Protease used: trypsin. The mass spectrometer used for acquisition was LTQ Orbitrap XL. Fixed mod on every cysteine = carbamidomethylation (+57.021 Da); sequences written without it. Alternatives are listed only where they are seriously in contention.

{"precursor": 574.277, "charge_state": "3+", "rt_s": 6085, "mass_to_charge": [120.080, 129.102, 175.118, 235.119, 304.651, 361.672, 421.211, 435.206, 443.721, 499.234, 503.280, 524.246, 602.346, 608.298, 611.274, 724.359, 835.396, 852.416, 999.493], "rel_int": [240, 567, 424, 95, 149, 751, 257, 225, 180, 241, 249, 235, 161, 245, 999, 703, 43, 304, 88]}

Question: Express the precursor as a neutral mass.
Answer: (m/z − 1.00728) × 3 = 1719.809 Da.

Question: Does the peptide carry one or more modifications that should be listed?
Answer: The answer is no.

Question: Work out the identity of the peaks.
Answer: 175.118 y1 +R, 524.246 y4 +SFD, 611.274 y5 +S, 724.359 y6 +I, 852.416 y7 +Q, 999.493 y8 +F, 608.298 b6, 304.651 b6(2+), 361.672 b7(2+) +N, 435.206 b8(2+) +F, 499.234 b9(2+) +Q, 835.396 y7-17, 235.119 internal PH, 120.080 imm. F

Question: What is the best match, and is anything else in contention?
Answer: GGMKPHNFQISSFDR
Match confidence: confident
Runners-up: nothing close